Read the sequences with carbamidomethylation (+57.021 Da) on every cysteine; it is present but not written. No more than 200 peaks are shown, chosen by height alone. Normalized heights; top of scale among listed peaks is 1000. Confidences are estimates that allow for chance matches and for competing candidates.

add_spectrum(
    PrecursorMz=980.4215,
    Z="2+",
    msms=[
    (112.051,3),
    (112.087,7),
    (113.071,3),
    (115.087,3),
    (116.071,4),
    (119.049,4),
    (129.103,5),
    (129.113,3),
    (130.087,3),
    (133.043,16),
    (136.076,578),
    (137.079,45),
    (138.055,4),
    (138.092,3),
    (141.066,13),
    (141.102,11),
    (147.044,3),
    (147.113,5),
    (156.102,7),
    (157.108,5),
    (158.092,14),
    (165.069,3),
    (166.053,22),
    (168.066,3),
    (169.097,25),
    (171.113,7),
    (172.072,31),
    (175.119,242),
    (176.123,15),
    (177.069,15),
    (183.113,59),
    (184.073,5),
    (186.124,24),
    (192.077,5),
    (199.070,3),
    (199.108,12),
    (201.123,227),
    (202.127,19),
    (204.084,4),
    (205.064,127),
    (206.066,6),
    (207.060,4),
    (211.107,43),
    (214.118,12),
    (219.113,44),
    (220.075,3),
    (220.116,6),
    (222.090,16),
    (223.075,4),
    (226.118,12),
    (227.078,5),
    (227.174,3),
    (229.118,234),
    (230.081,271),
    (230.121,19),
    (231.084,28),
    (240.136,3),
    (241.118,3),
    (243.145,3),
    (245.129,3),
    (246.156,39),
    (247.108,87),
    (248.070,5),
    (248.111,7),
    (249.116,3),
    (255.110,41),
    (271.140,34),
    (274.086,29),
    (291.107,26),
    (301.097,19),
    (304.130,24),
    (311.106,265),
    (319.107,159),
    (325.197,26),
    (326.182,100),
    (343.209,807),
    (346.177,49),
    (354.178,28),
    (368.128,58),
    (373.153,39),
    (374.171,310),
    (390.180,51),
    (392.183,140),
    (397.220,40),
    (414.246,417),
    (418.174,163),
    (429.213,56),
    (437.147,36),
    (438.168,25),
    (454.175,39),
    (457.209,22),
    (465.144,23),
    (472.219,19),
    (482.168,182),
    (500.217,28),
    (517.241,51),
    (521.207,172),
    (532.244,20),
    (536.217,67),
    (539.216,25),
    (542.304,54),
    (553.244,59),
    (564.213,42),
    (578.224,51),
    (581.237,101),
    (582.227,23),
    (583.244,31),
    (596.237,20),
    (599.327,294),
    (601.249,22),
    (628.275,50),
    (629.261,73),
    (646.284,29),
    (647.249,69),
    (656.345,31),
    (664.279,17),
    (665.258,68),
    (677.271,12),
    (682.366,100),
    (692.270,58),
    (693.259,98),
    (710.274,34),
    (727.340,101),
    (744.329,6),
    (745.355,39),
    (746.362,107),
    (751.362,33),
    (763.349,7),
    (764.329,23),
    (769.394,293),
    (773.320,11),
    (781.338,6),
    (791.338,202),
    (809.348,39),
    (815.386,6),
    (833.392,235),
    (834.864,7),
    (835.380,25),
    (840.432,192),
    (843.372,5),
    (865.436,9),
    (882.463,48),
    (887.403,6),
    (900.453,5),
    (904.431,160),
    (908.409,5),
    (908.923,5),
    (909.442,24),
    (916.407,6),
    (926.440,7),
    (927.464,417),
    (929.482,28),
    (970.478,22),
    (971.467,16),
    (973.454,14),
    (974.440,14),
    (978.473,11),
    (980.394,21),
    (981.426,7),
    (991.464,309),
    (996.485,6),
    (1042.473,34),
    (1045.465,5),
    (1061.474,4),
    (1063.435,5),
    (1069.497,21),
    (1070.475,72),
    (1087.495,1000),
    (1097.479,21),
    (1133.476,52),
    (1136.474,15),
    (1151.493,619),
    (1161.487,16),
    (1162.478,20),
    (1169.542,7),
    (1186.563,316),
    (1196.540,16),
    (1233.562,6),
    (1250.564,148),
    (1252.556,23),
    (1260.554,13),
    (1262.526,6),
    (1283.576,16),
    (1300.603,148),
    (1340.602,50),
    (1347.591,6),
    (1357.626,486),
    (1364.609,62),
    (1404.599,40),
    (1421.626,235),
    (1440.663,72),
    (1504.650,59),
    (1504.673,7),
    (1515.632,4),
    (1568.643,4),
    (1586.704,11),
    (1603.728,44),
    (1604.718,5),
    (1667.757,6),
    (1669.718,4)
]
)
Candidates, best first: {"EVYM(ox)GNVCSASM(ox)GQAPAR": "almost certain"}
Monoisotopic mass: 1958.8285 Da | Precursor mass error: -0.0 ppm | Share of listed intensity explained: 78% | Bonds covered: 16 of 17 | Protein match: acetyl-CoA C-acetyltransferase (LOC118276445, A0A2H1V442) | Protein's organism: Spodoptera frugiperda | Observed mass: 1958.828 Da | Order taken from the database: E1-V2
Identified fragments: 1087.495 y11-CH4SO, 343.209 y3, 1151.493 y11, 136.076 imm. Y, 1357.626 y14-CH4SO, 414.246 y4, 927.464 y10-CH4SO, 1186.563 y12-CH4SO, 374.171 b3-H2O, 991.464 y10, 599.327 y6, 769.394 y8-CH4SO, 311.106 YM(ox) internal, 175.119 y1, 1421.626 y14, 833.392 y8, 229.118 b2, 201.123 a2, 791.338 b7-H2O, 840.432 y9-CH4SO, 482.168 YM(ox)GN internal, 521.207 b4-H2O, 418.174 M(ox)GNV internal, 904.431 y9, 319.107 M(ox)GN internal, 1300.603 y13-CH4SO, 1250.564 y12, 392.183 b3, 205.064 M(ox)G internal, 746.362 y7, 682.366 y7-CH4SO, 326.182 y3-NH3, 693.259 b6-NH3, 1364.609 y13, 368.128 YM(ox)G internal, 692.270 b6-H2O, 542.304 y5, 1133.476 y11-H2O, 578.224 b5-H2O, 137.079 imm. Y 13C, 211.107 b2-H2O, 397.220 y4-NH3, 1404.599 y14-NH3, 809.348 b7, 246.156 y2, 745.355 b7-CH4SO, 271.140 GNV internal, 710.274 b6, 172.072 GN internal, 646.284 b6-CH4SO, 354.178 GQAP internal, 325.197 y3-H2O, 539.216 b4, 169.097 AP internal, 186.124 NV-CO internal, 596.237 b5, 230.121 b2 13C, 202.127 a2 13C, 133.043 imm. C(cam), 177.069 M(ox)G-CO internal, 176.123 y1 13C, 974.440 y10-NH3, 973.454 y10-H2O, 158.092 y1-NH3, 214.118 NV internal, 141.102 AP-CO internal, 112.087 imm. R-NH3, 815.386 y8-H2O, 206.066 M(ox)G internal 13C, 887.403 y9-NH3, 157.108 y1-H2O, 248.070 CS internal, 220.075 CS-CO internal, 240.136 APA internal, 129.113 imm. R

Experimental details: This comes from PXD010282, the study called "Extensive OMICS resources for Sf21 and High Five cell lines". The study's record names Spodoptera frugiperda and Trichoplusia ni. The sample: strain: Sf21; material: cells; extract: tryptic peptides, high pH reversed-phase prefractionated; method: MaxQuant Andromeda peak list, HCD FTMS. Protease used: trypsin. Processing: isotope clusters collapsed and converted to charge 1; other peaks left as measured.